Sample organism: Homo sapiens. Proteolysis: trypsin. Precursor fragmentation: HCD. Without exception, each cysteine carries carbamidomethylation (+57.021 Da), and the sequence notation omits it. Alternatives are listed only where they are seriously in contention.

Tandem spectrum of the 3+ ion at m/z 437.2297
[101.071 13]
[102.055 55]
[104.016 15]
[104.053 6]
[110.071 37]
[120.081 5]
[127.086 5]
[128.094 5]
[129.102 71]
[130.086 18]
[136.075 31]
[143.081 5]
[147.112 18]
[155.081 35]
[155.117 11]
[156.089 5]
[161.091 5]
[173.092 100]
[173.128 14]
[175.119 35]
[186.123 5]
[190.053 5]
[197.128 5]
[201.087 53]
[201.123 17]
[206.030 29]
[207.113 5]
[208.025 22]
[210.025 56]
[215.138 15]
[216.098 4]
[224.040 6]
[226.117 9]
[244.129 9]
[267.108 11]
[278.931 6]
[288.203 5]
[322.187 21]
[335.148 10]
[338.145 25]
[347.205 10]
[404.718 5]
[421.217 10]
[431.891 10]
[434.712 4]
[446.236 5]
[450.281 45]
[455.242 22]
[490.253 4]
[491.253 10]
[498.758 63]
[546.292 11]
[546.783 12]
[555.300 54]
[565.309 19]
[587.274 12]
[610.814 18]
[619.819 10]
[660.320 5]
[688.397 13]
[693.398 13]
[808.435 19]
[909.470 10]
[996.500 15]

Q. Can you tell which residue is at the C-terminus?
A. K, that is, lysine.

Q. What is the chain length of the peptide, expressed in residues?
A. 11 amino acid residues.

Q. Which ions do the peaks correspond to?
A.
  147.112 y1+ +K
  450.281 y3+ +FR
  565.309 y4+ +D
  693.398 y5+ +K
  347.205 y5++
  808.435 y6+ +D
  404.718 y6++
  909.470 y7+ +T
  455.242 y7++
  996.500 y8+ +S
  498.758 y8++
  555.300 y9++ +L
  619.819 y10++ +E
  201.087 b2+ +AE
  129.102 y1-H2O+
  130.086 y1-NH3+
  446.236 y7-H2O++
  546.292 y9-H2O++
  546.783 y9-NH3++
  610.814 y10-H2O++
  173.092 a2+
  173.128 int LS-CO
  201.123 int LS
  244.129 int DK
  102.055 imm. E
  120.081 imm. F

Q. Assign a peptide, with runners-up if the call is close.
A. AELSTDKDFRK, almost certain

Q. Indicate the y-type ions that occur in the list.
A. y1, y3, y4, y5, y6, y7, y8, y9 and y10.

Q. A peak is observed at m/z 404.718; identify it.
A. The ion y6++ accounts for m/z 404.718: the last 6 residues (DKDFRK), charge 2+.

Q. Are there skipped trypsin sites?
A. 2, on the C-terminal side of K7 and R10.

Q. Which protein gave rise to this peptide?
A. Ciliary microtubule-associated protein 3 (CIMAP3, Q8TCI5), residues 168 to 178.